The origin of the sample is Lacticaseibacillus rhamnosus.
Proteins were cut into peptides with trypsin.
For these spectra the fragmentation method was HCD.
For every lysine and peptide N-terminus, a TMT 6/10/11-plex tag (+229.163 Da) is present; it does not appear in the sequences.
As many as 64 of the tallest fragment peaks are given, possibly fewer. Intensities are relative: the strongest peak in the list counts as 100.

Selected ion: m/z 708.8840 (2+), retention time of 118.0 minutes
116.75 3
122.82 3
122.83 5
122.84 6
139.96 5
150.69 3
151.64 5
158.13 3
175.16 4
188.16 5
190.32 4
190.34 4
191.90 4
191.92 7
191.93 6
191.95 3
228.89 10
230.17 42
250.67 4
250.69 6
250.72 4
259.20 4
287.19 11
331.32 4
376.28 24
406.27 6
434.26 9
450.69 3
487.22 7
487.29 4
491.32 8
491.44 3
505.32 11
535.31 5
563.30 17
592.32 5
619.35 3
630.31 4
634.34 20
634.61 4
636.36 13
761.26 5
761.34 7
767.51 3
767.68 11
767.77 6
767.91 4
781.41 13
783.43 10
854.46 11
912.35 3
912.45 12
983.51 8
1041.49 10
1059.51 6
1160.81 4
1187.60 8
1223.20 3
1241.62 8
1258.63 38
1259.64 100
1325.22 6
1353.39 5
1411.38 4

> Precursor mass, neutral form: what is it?
Evaluating 2 × (m/z − 1.00728) gives 1415.753 Da.

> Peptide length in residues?
Its length is 8 residues.

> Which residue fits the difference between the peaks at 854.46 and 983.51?
The gap equals 129.05 and corresponds to glutamate (E), which has a residue mass of 129.04.

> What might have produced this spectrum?
GFEAFMEK
How sure: 0.99
Runners-up: nothing close

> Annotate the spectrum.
[(230.17, "tag ion"), (376.28, "y1"), (634.34, "b4"), (563.30, "b3"), (781.41, "b5"), (636.36, "y3"), (912.45, "b6"), (505.32, "y2"), (854.46, "y5"), (287.19, "b1"), (783.43, "y4"), (1041.49, "b7"), (434.26, "b2"), (983.51, "y6"), (406.27, "a2"), (535.31, "a3"), (259.20, "a1")]

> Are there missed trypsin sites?
There are none.